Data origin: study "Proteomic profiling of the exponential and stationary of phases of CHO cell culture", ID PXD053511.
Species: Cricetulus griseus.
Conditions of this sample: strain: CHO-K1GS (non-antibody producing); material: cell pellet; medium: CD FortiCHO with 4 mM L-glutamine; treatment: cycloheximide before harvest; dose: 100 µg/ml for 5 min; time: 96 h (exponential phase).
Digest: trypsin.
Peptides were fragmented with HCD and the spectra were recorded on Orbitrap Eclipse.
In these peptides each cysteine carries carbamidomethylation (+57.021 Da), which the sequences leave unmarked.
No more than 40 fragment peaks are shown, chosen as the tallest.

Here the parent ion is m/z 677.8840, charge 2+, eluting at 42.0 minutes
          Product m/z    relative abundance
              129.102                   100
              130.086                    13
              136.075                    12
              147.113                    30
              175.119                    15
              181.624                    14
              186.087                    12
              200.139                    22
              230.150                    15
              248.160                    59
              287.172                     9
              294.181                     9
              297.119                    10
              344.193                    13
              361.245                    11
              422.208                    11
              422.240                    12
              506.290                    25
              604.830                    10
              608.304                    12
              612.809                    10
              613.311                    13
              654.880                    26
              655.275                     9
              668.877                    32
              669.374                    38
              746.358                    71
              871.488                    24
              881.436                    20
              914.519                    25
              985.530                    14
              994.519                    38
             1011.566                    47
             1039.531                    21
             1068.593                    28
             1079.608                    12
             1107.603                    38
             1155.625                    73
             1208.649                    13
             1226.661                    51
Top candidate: KALETYEIIFK (confidence 90%)
Monoisotopic mass: 1353.7544 Da
Mass error: -0.7 ppm
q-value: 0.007
Peak labels: 147.113 = y1, 294.181 = y2, 1155.625 = y9, 1226.661 = y10, 200.139 = b2, 1208.649 = b10, 604.830 = b10^2, 129.102 = y1-18, 130.086 = y1-17, 668.877 = parent-18^2, 669.374 = parent-17^2, 136.075 = Y immonium